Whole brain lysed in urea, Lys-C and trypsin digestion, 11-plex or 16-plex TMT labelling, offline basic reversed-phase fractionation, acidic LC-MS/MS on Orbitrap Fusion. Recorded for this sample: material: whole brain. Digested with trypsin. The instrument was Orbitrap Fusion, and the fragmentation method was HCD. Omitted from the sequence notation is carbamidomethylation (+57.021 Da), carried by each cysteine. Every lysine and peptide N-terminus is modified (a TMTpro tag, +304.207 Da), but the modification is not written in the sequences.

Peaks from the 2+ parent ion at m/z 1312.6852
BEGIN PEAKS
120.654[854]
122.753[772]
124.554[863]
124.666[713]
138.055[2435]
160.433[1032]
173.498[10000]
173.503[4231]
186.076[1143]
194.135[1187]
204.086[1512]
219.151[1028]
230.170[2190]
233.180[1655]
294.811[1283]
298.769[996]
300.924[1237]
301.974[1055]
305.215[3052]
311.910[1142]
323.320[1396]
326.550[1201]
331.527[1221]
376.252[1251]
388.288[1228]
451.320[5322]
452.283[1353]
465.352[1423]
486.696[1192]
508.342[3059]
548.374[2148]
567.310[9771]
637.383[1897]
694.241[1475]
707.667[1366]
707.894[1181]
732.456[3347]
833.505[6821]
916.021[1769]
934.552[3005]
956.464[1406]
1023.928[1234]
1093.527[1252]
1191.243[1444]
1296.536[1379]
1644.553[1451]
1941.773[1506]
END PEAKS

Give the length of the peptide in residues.
17 residues in total.

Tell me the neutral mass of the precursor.
Result 2623.356 Da; calc: (m/z − 1.00728) × 2.

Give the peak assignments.
451.320 -> y(1) +K, 508.342 -> y(2) +G, 637.383 -> y(3) +E, 833.505 -> y(5) +PV, 934.552 -> y(6) +T, 452.283 -> b(1) +F, 567.310 -> b(2) +D, 956.464 -> b(5) +PYE, 1093.527 -> b(6) +H, 305.215 -> intact tag

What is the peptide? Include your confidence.
#1 FDPYEHEALFHTPVEGK: near certain, 99%

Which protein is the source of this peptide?
GrpE protein homolog 1, mitochondrial (Grpel1, P97576), residues 170 to 186.

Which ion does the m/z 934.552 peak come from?
The ion y(6) accounts for m/z 934.552: the last 6 residues (TPVEGK), charge 1+.

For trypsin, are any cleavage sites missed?
Zero.